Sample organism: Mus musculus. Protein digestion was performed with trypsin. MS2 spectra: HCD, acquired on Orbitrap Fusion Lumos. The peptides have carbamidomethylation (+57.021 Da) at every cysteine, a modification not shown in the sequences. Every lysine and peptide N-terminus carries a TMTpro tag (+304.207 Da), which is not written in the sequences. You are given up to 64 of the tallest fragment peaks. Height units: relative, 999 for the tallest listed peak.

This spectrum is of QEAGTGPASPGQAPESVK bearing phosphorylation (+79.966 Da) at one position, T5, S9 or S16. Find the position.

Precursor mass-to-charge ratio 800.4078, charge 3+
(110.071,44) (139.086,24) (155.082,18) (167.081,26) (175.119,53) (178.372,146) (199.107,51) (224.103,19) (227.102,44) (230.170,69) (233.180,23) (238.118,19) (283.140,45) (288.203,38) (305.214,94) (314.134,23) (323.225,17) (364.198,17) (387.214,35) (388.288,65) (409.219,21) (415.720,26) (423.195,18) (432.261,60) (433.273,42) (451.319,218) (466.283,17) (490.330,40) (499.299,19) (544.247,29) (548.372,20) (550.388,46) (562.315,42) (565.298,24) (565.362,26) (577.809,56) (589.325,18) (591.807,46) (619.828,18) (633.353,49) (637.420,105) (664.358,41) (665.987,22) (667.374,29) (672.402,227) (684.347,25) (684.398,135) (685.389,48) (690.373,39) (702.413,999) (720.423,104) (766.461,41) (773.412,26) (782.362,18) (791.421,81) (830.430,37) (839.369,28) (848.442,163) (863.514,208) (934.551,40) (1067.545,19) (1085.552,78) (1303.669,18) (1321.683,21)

The site that agrees with b5 at 791.421 and b6 at 848.442 is S9 and not T5. ion(s): y5++ at 432.261, y3 at 637.420 and y5 at 863.514 | fits: S9 | does not fit: S16. The modification is assigned to S9: QEAGTGPAS(ph)PGQAPESVK.

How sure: 99%
Peak annotations: int PGQ at 283.14; intact tag at 305.21; int PES at 314.13; y5++ at 432.26; b1 at 433.27; y1 at 451.32; y2 at 550.39; b2 at 562.32; b3 at 633.35; y3 at 637.42; b4 at 690.37; y4 at 766.46; b5-H2O at 773.41; b5 at 791.42; b6-H2O at 830.43; b6 at 848.44; y5 at 863.51; y6 at 934.55; b9-H3PO4 at 1085.55